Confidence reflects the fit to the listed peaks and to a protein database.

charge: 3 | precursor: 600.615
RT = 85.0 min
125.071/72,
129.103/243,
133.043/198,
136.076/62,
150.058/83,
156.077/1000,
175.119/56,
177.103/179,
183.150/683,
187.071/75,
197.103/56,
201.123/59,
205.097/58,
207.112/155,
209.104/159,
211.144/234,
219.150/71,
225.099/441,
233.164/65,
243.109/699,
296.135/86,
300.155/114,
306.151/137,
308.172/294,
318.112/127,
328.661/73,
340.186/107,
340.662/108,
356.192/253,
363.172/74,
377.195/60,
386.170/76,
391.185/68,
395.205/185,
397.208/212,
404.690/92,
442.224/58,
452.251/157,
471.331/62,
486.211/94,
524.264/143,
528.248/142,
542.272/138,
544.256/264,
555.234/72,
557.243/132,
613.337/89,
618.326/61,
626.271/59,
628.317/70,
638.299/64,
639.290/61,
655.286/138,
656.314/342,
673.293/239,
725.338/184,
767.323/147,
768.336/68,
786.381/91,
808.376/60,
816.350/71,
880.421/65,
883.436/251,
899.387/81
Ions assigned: 133.043 is imm C(cam); 156.077 is y(1)+; 183.150 is internal PI-CO; 187.071 is internal EG; 201.123 is internal LS; 209.104 is internal AH; 211.144 is internal PI; 225.099 is y(2)-H2O+; 243.109 is y(2)+; 296.135 is internal AHS; 300.155 is internal IEG; 308.172 is b(3)+; 318.112 is internal EGM; 328.661 is b(6)++; 340.186 is internal PIE; 356.192 is y(3)+; 377.195 is b(4)-H2O+; 395.205 is b(4)+; 397.208 is internal PIEG; 442.224 is y(8)++; 486.211 is internal HSFN; 524.264 is b(5)-H2O+; 528.248 is internal PIEGM; 542.272 is b(5)+; 544.256 is y(5)+; 628.317 is a(6)+; 638.299 is b(6)-H2O+; 639.290 is b(6)-NH3+; 655.286 is y(6)-H2O+; 656.314 is b(6)+; 673.293 is y(6)+; 786.381 is y(7)+; 816.350 is b(7)+; 883.436 is y(8)+; 899.387 is b(8)-H2O+
Possible peptides:
1. VAHSFNC(cam)TPIEGMLSH [0.99]
Modifications: carbamidomethylation on C7
Chemical formula: C77H118N22O24S2
Calculated monoisotopic mass: 1798.8131 Da
Matched intensity: 72%
Bond coverage: 12 of 15
Protein match: Proliferation-associated protein 2G4 (PA2G4, Q9UQ80)
Location: 173-188
Observed mass: 1798.823 Da
Order taken from the database: V1-H3, G12-M13

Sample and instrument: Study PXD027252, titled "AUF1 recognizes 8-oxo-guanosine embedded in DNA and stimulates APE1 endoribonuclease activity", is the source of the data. The sample is from Homo sapiens. The sample: treatment: bait: dsDNA with 8-oxo-riboG. Proteins were digested with trypsin. Fragmentation was carried out by HCD, with Q Exactive as the instrument.